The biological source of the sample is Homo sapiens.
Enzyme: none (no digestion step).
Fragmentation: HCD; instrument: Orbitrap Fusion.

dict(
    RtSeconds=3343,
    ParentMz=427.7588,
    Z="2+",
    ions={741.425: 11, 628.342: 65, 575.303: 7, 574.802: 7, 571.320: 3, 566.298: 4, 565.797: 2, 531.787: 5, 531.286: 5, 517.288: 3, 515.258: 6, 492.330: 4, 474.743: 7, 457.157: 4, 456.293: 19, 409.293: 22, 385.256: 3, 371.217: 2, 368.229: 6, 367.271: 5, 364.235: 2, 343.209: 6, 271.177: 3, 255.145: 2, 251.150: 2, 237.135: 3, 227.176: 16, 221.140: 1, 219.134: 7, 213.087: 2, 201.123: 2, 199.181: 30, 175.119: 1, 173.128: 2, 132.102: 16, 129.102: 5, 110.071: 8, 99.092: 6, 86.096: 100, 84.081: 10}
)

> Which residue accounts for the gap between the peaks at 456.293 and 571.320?
Subtraction gives 115.027, which matches the residue mass of aspartate (D) (115.027).

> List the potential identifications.
LLGDAPRL (95%)

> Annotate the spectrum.
86.096	imm L/I
132.102	y1
199.181	a2
227.176	b2
271.177	y2-NH3
368.229	y3-NH3
371.217	y7++
385.256	y3
456.293	y4
571.320	y5
628.342	y6
741.425	y7

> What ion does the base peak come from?
m/z 86.096, ion imm L/I, the immonium ion of leucine or isoleucine.